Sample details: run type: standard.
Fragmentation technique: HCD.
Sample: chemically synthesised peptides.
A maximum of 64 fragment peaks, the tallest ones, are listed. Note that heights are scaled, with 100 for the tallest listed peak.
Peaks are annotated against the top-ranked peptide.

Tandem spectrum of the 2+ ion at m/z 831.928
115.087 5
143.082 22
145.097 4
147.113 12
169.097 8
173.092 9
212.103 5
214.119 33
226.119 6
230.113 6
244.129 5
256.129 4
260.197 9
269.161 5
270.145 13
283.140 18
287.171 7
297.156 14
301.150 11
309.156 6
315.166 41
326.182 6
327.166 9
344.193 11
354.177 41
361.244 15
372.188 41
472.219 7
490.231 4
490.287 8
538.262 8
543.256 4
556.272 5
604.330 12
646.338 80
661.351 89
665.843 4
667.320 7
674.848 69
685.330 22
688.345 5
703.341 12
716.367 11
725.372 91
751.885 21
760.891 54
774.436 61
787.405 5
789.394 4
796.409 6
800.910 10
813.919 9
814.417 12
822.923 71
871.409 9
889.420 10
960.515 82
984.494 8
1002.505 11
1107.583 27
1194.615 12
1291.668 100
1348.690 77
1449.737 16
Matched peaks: y1 +K = 147.113, y2 +L = 260.197, y3 +T = 361.244, y4 +E = 490.287, y5 +N = 604.330, y6 +G = 661.351, y7 +L = 774.436, y8 +W = 960.515, y9 +F = 1107.583, y10 +S = 1194.615, y11 +P = 1291.668, y11 2+ = 646.338, y12 +G = 1348.690, y12 2+ = 674.848, y13 +T = 1449.737, y13 2+ = 725.372, y14 2+ +A = 760.891, y15 2+ +A = 796.409, b2 +AA = 143.082, b3 +A = 214.119, b4 +T = 315.166, b5 +G = 372.188, b7 +PS = 556.272, b8 +F = 703.341, b9 +W = 889.420, b10 +L = 1002.505, y12-H2O 2+ = 665.843, y13-H2O 2+ = 716.367, y14-H2O 2+ = 751.885, y15-H2O 2+ = 787.405, b4-H2O = 297.156, b5-H2O = 354.177, b7-H2O = 538.262, b8-H2O = 685.330, b9-H2O = 871.409, b10-H2O = 984.494, a2 = 115.087, a4 = 287.171, a5 = 344.193, precursor-H2O 2+ = 822.923, int(AT-CO) = 145.097, int(AT) = 173.092, int(ATG-H2O) = 212.103, int(AAT-H2O) = 226.119, int(ATG) = 230.113, int(AAT) = 244.129, int(TGP) = 256.129, int(AATG) = 301.150, int(ATGP) = 327.166, int(PSFWLG) = 688.345
Call: AAATGPSFWLGNETLK (firm, 99%)
Modifications: none
Calculated mass: 1661.8413 Da
Share of listed intensity explained: 92%
Backbone bonds with an ion: 15 of 15